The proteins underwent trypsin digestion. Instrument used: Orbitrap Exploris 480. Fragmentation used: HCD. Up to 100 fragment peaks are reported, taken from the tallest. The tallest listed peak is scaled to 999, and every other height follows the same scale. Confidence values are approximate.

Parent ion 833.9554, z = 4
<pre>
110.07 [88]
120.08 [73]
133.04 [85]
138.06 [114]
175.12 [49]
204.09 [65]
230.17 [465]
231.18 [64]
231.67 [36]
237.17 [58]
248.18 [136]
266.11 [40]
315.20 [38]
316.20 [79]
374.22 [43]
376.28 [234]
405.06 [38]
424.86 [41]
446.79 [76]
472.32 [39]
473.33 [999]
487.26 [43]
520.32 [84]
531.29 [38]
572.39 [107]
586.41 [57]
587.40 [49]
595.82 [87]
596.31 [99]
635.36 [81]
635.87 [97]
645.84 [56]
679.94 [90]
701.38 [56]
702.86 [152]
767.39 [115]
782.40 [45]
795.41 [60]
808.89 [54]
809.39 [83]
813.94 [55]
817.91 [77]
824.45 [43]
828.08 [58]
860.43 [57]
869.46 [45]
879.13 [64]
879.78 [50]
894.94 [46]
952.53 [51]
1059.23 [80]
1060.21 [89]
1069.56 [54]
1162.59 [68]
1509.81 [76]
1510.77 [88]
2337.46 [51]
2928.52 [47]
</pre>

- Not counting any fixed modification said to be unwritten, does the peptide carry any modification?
  Yes, report a TMT 6/10/11-plex tag on the N-terminus, a TMT 6/10/11-plex tag on K2, carbamidomethylation on C8, carbamidomethylation on C9, a TMT 6/10/11-plex tag on K14, carbamidomethylation on C17 and a TMT 6/10/11-plex tag on K21.

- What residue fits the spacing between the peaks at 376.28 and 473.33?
  That is a gap of 97.05, so it matches proline (P) (residue mass 97.05).

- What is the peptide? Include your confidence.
  [TMT6plex]-YK[TMT6plex]AAFTEC[Carbamidomethyl]C[Carbamidomethyl]QAADK[TMT6plex]AAC[Carbamidomethyl]LLPK[TMT6plex]
Estimated probability: 0.99

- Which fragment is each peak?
  y1 = 376.28, y2 = 473.33, y2^2 = 237.17, y3 = 586.41, y8^2 = 679.94, y13^2 = 952.53, b4^2 = 446.79, b5^2 = 520.32, b7^2 = 635.36, b9^2 = 795.41, b11^2 = 894.94, imm(F) = 120.08, imm(C(cam)) = 133.04, whole tag = 230.17

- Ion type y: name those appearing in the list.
  y1, y2, y3, y8 and y13.

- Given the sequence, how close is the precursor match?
  The expected m/z is 833.9548, making the error +0.7 ppm.